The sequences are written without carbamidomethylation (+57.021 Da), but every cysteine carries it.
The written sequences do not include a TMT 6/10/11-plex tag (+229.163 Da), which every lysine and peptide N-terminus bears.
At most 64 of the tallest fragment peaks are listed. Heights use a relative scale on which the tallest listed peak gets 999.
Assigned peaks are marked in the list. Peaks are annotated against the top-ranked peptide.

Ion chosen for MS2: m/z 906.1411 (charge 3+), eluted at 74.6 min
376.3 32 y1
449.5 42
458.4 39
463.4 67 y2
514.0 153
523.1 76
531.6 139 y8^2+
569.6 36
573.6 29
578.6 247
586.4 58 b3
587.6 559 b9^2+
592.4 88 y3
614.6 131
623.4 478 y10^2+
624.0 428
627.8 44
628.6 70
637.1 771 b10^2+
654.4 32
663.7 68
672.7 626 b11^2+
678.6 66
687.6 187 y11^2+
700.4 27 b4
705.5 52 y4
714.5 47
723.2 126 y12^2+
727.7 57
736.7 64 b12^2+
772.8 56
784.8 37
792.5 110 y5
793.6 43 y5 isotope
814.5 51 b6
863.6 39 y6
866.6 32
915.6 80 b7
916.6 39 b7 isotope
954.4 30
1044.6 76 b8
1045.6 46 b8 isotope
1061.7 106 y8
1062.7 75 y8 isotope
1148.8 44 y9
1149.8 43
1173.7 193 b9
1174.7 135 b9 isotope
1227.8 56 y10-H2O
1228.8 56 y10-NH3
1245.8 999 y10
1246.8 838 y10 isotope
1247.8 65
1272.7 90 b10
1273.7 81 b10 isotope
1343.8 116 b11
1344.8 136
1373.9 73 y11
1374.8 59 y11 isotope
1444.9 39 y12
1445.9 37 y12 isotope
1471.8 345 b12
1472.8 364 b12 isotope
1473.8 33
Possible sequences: {"QVENGGTEEVAQPSPTASLESK": "99%"}
Mods: only the fixed ones
Error: +1.7 ppm
Bonds covered: 17 of 21
From protein: MICAL-like protein 1 (MICALL1, Q8N3F8)
Position in protein: 401-422
Organism: Homo sapiens
Order not shown by the fragments: Q1-E3, P15-T16

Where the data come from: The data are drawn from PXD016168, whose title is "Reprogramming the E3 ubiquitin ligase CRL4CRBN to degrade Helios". Species sampled: Homo sapiens. Sample conditions: run type: fraction series; strain: Jurkat; material: cells; health: T-cell acute lymphoblastic leukemia cell line; time: 4 hours; tmt channels: vehicle (DMSO) x3, ALV1 1 µM, ALV2 1 µM; fraction: 18. Cleavage enzyme: trypsin. Tandem mass spectra were obtained on Orbitrap Fusion Lumos by means of CID fragmentation. Expect fragment mass errors of up to 0.5 m/z.